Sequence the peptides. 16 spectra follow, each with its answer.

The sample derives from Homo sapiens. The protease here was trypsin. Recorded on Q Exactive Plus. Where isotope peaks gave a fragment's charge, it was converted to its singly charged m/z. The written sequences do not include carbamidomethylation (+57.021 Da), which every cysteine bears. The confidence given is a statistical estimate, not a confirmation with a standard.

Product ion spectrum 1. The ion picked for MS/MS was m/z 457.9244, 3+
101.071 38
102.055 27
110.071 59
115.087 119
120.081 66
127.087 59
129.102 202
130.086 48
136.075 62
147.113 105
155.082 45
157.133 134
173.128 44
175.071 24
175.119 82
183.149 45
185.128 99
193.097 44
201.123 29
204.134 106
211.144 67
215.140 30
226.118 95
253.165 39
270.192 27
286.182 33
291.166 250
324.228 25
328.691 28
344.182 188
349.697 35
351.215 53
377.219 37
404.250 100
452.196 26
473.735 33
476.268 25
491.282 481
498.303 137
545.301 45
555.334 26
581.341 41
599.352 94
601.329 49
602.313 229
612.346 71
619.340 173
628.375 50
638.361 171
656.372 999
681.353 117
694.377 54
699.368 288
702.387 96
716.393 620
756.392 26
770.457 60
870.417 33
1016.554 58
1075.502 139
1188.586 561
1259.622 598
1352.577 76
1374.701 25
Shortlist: {"LRLDTGPQSLSGK": 0.99}
Modifications: none; Cleavages seen: 10 of 12; Protein match: General transcription factor IIF subunit 1 (GTF2F1, P35269)
Matched peaks: immonium Q 101.071; b2-NH3^2 127.087; y1-H2O 129.102; y1-NH3 130.086; y1 147.113; int(GP) 155.082; int(SL-CO) 173.128; int(SL) 201.123; y2 204.134; int(PQ) 226.118; b2-NH3 253.165; b2 270.192; y3 291.166; b6^2 328.691; y7-H2O^2 349.697; b7^2 377.219; y4 404.250; y5 491.282; b4 498.303; b5-H2O 581.341; b5 599.352; y6-H2O 601.329; y6-NH3 602.313; y6 619.340; a6 628.375; b6-H2O 638.361; b6 656.372; y7-NH3 699.368; y7 716.393; y8-NH3 756.392

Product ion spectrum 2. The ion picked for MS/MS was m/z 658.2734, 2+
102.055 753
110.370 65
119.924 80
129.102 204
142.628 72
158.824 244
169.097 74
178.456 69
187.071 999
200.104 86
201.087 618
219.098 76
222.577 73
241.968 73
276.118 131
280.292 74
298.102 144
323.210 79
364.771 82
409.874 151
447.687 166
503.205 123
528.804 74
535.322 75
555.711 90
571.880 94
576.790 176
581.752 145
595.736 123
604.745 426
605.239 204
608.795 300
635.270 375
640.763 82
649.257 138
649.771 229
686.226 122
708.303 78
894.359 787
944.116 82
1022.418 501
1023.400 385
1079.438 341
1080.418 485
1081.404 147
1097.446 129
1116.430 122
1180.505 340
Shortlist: {"QASVHDSGEEGEA": 0.90}
Modifications: none; Cleavages seen: 3 of 12; Protein match: Protein phosphatase Slingshot homolog 3 (SSH3, Q8TE77)
Matched peaks: immonium E 102.055; int(GE) 187.071; b2 200.104; y2-H2O 201.087; y2 219.098; y3 276.118; b9-NH3^2 447.687; b12-H2O^2 604.745; b12-NH3^2 605.239; precursor-H2O^2 649.257; precursor-NH3^2 649.771; b7-NH3 708.303; b9-NH3 894.359; b10-H2O 1022.418; b10-NH3 1023.400; b11-H2O 1079.438; b11-NH3 1080.418; b11 1097.446; y11 1116.430

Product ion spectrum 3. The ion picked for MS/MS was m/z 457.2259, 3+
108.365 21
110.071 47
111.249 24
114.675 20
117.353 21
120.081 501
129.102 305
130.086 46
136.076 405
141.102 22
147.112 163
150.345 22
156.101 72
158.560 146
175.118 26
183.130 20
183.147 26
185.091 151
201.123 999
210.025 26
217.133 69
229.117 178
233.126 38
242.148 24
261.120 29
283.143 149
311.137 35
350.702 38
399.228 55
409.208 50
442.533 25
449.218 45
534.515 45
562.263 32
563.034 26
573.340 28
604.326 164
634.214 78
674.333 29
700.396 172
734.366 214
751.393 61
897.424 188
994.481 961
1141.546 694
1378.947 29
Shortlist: {"DIFPYSENKEK": 0.99}
Modifications: none; Cleavages seen: 5 of 10; Protein match: PC4 and SFRS1-interacting protein (PSIP1, O75475)
Matched peaks: immonium F 120.081; y1-H2O 129.102; y1-NH3 130.086; immonium Y 136.076; y1 147.112; a2 201.123; b2 229.117; int(PY-CO) 233.126; int(PY) 261.120; y7^2 449.218; y6 734.366; y7 897.424; y8 994.481; y9 1141.546

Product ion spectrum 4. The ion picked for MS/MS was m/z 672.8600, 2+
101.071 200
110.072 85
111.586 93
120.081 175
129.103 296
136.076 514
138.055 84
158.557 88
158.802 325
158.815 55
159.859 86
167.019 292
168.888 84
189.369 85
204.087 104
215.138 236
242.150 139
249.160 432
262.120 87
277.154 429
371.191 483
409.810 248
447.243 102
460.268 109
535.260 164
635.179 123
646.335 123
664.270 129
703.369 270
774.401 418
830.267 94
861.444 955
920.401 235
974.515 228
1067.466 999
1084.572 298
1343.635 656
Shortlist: {"LEQLSAAELQSR": 0.90}
Modifications: none; Cleavages seen: 4 of 11; Protein match: Protein adenylyltransferase SelO, mitochondrial (SELENOO, Q9BVL4)
Matched peaks: immonium Q 101.071; a2 215.138; b3 371.191; y6 703.369; y7 774.401; y8 861.444; y9 974.515; y10-H2O 1084.572

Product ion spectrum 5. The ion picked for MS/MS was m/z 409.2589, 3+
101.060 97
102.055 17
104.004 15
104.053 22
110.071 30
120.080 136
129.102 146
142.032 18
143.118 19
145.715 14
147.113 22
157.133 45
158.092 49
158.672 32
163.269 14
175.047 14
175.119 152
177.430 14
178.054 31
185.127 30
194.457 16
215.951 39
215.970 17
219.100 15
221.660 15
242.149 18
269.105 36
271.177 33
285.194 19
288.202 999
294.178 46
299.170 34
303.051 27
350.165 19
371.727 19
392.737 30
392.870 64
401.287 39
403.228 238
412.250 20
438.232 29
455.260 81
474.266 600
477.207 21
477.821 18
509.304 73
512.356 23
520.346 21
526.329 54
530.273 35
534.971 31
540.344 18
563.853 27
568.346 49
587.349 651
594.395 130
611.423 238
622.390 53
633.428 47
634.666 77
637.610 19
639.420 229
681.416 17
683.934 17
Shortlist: {"VKLQGILADLR": 0.99}
Modifications: none; Cleavages seen: 7 of 10; Protein match: Striatin-4 (STRN4, Q9NRL3)
Matched peaks: int(LA-CO) 157.133; y1-NH3 158.092; y1 175.119; int(LA) 185.127; int(LQ) 242.149; y2-NH3 271.177; y2 288.202; y5^2 294.178; int(LQG) 299.170; y3 403.228; y4 474.266; b5-NH3 509.304; b5 526.329; y10^2 563.853; y5 587.349; a6 611.423; b6-NH3 622.390; b6 639.420

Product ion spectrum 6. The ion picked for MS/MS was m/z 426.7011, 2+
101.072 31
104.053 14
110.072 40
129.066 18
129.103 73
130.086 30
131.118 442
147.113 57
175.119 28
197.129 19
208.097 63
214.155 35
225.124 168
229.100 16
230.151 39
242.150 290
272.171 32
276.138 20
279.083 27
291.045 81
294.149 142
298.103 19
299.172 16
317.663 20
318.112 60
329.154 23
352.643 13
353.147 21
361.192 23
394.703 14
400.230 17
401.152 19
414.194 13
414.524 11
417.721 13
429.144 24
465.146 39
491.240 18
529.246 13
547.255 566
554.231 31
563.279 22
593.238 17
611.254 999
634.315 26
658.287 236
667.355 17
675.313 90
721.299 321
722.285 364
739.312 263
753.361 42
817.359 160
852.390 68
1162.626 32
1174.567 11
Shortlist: {"LQGEMM[Oxidation]K": 0.99}
Modifications: oxidation on M6; Cleavages seen: 5 of 6; Protein match: Vesicle-associated membrane protein-associated protein A (VAPA, Q9P0L0)
Matched peaks: immonium Q 101.072; immonium M 104.053; y1-H2O 129.103; y1-NH3 130.086; y1 147.113; a2 214.155; b2-NH3 225.124; y2-CH4SO 230.151; b2 242.150; y2-H2O 276.138; int(MM[Oxidation]) 279.083; y2 294.149; b3 299.172; int(GEM) 318.112; y3-CH4SO 361.192; precursor-CH4SO^2 394.703; int(GEMM[Oxidation]) 465.146; y5-CH4SO 547.255; y4 554.231; y5-H2O 593.238; y5 611.254; y6-CH4SO 675.313; y6-H2O 721.299; y6-NH3 722.285; y6 739.312; precursor 852.390

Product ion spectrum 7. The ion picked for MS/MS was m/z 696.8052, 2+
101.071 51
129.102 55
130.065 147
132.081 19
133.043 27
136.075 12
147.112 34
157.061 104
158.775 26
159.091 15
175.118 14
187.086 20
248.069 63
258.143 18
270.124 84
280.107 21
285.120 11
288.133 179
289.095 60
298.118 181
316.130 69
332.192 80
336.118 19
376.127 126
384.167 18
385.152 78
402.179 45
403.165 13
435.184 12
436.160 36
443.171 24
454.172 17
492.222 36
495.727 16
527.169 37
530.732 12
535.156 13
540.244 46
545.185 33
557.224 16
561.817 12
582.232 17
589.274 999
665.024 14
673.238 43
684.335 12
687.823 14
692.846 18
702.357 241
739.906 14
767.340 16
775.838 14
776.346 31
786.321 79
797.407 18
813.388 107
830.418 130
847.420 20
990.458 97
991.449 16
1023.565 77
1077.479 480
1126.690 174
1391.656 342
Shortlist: {"EWSCQLPCGQK": 0.99}
Modifications: only the fixed ones; Cleavages seen: 8 of 10; Protein match: NF-X1-type zinc finger protein NFXL1 (NFXL1, Q6ZNB6)
Matched peaks: immonium Q 101.071; y1-H2O 129.102; immonium C(cam) 133.043; y1 147.112; immonium W 159.091; int(SC) 248.069; y2-NH3 258.143; a2 288.133; int(CQ) 289.095; b2-H2O 298.118; b2 316.130; y3 332.192; int(SCQ) 376.127; b3-H2O 385.152; int(CQL) 402.179; b3 403.165; int(PCGQ) 443.171; y4 492.222; y8^2 495.727; y9-NH3^2 530.732; b4-H2O 545.185; y5 589.274; b5-H2O 673.238; y6 702.357; b6-H2O 786.321; y7-NH3 813.388; y7 830.418; y9 1077.479

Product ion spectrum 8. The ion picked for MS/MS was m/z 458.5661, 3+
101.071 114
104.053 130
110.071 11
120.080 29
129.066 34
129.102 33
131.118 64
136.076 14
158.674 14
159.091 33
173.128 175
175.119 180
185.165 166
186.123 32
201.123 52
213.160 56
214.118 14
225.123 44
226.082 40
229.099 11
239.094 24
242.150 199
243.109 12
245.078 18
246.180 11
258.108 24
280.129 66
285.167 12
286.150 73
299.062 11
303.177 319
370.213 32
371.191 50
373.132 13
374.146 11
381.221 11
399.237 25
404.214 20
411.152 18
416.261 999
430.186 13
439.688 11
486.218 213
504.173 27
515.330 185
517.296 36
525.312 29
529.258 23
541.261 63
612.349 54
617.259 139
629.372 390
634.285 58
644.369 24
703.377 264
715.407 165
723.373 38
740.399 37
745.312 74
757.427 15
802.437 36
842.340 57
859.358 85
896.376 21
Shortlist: {"LQEDMQNVLQR": 0.99}
Modifications: none; Cleavages seen: 9 of 10; Protein match: Acyl-CoA-binding domain-containing protein 5 (ACBD5, Q5T8D3)
Matched peaks: immonium Q 101.071; immonium M 104.053; y1 175.119; int(VL-CO) 185.165; int(NV-CO) 186.123; int(VL) 213.160; int(NV) 214.118; b2-NH3 225.123; b2 242.150; int(QN) 243.109; int(ED) 245.078; int(QE) 258.108; y2-H2O 285.167; y2-NH3 286.150; y2 303.177; b3 371.191; int(QED) 373.132; int(MQN) 374.146; y3-NH3 399.237; y3 416.261; b4 486.218; int(QEDM) 504.173; y4 515.330; y5-NH3 612.349; b5 617.259; y5 629.372; y6-NH3 740.399; b6 745.312; y6 757.427; b7-NH3 842.340; b7 859.358

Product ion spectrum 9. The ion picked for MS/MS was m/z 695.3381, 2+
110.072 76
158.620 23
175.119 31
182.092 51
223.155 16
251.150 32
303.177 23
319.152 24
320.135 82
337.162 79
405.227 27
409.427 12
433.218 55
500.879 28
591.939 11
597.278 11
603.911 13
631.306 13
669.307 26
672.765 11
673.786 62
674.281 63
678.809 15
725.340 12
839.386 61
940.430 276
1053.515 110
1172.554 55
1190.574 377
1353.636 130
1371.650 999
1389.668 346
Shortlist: {"QAHLTNQYMQR": 0.99}
Modifications: none; Cleavages seen: 9 of 10; Protein match: Polyadenylate-binding protein 1 (PABPC1, P11940)
Matched peaks: immonium H 110.072; y1 175.119; b2-H2O 182.092; int(HL-CO) 223.155; int(HL) 251.150; y2 303.177; b3-H2O 319.152; b3-NH3 320.135; b3 337.162; b4-NH3 433.218; y4 597.278; y10^2 631.306; y5 725.340; y6 839.386; y7 940.430; y8 1053.515; y9-H2O 1172.554; y9 1190.574; precursor 1389.668

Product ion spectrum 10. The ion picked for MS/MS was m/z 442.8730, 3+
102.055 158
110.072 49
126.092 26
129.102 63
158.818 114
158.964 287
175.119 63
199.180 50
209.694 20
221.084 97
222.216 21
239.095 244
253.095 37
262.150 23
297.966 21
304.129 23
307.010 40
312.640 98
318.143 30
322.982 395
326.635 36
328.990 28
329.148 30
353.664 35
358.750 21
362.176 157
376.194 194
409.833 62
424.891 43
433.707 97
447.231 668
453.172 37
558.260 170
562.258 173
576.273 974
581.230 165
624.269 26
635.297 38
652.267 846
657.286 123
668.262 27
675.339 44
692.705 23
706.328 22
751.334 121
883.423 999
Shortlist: {"ELDMYVEWNK": 0.90}
Modifications: none; Cleavages seen: 3 of 9; Protein match: Fidgetin (FIGN, Q5HY92)
Matched peaks: a1 102.055; y1-H2O 129.102; y3 447.231; y4-H2O 558.260; y4 576.273; a5 624.269; b5 652.267; y5 675.339; b6 751.334

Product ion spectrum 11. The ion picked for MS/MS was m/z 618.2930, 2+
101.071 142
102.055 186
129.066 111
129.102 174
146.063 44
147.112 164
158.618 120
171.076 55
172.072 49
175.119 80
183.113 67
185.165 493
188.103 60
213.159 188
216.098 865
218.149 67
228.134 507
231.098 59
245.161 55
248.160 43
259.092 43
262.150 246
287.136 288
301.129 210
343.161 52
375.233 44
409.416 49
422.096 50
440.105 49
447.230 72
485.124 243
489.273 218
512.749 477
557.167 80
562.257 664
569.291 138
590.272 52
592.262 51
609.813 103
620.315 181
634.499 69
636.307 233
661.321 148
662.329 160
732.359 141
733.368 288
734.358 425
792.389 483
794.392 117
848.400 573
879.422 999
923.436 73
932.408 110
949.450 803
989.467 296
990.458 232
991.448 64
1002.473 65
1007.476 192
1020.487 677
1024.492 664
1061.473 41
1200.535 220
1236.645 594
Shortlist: {"TNATNNMNLSR": 0.99}
Modifications: none; Cleavages seen: 9 of 10; Protein match: E3 ubiquitin-protein ligase HECTD1 (HECTD1, Q9ULT8)
Matched peaks: y1 175.119; a2 188.103; b2 216.098; y2 262.150; b3 287.136; y3 375.233; y4 489.273; y5 620.315; y6 734.358; y7 848.400; y8 949.450; y9-H2O 1002.473; y9 1020.487; b10 1061.473

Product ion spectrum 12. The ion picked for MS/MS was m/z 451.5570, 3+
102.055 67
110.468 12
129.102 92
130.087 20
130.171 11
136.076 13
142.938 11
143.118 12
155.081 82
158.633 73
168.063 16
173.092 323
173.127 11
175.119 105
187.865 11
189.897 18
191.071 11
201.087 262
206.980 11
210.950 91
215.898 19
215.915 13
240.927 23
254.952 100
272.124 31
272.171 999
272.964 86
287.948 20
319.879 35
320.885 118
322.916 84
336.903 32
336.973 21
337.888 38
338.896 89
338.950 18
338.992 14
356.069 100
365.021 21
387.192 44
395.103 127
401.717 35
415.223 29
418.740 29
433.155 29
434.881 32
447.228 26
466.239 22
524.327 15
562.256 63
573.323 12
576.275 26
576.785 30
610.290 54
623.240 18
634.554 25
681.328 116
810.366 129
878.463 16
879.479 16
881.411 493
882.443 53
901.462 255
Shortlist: {"AEAEAGSPRPDPR": 0.90}
Modifications: none; Cleavages seen: 5 of 12; Protein match: Epiplakin (EPPK1, P58107)
Matched peaks: immonium E 102.055; a2 173.092; y1 175.119; b2 201.087; b3 272.124; y2 272.171; y3 387.192; y4-H2O 466.239; y11^2 576.785

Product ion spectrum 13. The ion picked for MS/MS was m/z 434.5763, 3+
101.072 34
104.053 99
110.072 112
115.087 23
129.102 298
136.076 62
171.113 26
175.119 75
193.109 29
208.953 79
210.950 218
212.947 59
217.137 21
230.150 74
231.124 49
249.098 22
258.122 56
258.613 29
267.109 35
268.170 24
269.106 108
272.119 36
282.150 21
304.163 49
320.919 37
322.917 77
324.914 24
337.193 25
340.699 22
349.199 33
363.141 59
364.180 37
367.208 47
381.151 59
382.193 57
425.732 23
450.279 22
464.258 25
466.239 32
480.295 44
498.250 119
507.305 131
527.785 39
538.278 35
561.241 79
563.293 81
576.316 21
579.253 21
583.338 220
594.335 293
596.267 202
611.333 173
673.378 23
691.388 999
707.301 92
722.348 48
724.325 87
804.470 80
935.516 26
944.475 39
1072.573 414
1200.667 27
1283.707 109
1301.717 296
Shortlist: {"TKHMLPSGFRK": 0.99}
Modifications: none; Cleavages seen: 8 of 10; Protein match: Large ribosomal subunit protein eL32 (RPL32, P62910)
Matched peaks: immonium M 104.053; immonium H 110.072; y1-H2O 129.102; b2 230.150; int(HM) 269.106; y6-H2O^2 337.193; b3-H2O 349.199; b3 367.208; int(HML) 382.193; y3 450.279; b4 498.250; y4 507.305; y9-H2O^2 527.785; a5 583.338; y5 594.335; b5 611.333; y6-H2O 673.378; y6 691.388; y7 804.470; y8 935.516; y9 1072.573; y10 1200.667; precursor 1301.717

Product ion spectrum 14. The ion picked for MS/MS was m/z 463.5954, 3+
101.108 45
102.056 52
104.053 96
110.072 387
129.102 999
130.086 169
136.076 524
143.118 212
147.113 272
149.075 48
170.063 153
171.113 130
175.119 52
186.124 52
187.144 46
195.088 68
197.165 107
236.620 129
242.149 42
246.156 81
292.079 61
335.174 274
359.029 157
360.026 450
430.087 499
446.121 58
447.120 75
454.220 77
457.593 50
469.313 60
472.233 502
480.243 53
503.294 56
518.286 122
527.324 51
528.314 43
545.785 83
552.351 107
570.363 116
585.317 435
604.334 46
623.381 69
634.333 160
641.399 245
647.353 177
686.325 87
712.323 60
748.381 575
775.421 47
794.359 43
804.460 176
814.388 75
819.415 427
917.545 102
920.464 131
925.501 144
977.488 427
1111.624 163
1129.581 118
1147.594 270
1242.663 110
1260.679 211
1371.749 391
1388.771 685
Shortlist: {"KLGLGTAYIHGMK": 0.99}
Modifications: none; Cleavages seen: 12 of 12; Protein match: Dolichol-phosphate mannosyltransferase subunit 1 (DPM1, O60762)
Matched peaks: a1 101.108; immonium M 104.053; immonium H 110.072; y1-H2O 129.102; y1-NH3 130.086; immonium Y 136.076; int(LG-CO) 143.118; y1 147.113; int(LG) 171.113; int(HG) 195.088; y4^2 236.620; y3 335.174; y4-H2O 454.220; precursor-H2O^3 457.593; b5 469.313; y4 472.233; y9-H2O^2 480.243; y10^2 545.785; b6-H2O 552.351; b6 570.363; y5 585.317; b7-H2O 623.381; b7 641.399; y6 748.381; b8 804.460; y7 819.415; b9 917.545; y8 920.464; y9 977.488; b11 1111.624; y11-H2O 1129.581; y11 1147.594; b12 1242.663; y12 1260.679; precursor 1388.771

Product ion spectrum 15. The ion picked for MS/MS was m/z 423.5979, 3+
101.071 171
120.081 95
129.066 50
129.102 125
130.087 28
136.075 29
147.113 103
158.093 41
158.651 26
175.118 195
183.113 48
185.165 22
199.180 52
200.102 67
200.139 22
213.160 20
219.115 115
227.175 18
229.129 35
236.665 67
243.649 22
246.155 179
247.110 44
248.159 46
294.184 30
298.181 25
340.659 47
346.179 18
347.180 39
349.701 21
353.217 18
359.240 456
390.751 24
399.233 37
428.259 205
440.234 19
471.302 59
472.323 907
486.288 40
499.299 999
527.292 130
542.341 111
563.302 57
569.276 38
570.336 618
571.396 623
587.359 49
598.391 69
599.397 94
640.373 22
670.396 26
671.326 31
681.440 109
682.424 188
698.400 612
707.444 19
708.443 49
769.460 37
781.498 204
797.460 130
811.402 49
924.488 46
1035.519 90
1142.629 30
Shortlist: {"RVTAAAQVLLAR": 0.99}
Modifications: none; Cleavages seen: 8 of 11; Protein match: Probable E3 ubiquitin-protein ligase HERC1 (HERC1, Q15751)
Matched peaks: immonium Q 101.071; b2-NH3^2 120.081; y1-NH3 158.093; y1 175.118; int(VL-CO) 185.165; int(LL-CO) 199.180; int(AQ) 200.102; int(VL) 213.160; int(LL) 227.175; y2-NH3 229.129; y4^2 236.665; y2 246.155; b7^2 349.701; y3 359.240; b8^2 399.233; b4 428.259; a5 471.302; y4 472.323; b5 499.299; a6 542.341; b6 570.336; y5 571.396; a7 670.396; y6-NH3 682.424; b7 698.400; b8 797.460

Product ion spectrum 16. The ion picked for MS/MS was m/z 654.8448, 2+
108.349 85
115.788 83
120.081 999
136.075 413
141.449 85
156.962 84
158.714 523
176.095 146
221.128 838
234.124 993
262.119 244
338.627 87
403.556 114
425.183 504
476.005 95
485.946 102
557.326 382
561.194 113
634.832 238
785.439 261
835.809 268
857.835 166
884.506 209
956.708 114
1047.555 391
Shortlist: {"NFYVEVPELAK": 0.90}
Modifications: none; Cleavages seen: 4 of 10; Protein match: Probable ATP-dependent RNA helicase DDX46 (DDX46, Q7L014)
Matched peaks: immonium F 120.081; immonium Y 136.075; a2 234.124; b2 262.119; b3 425.183; y5 557.326; y7 785.439; y8 884.506; y9 1047.555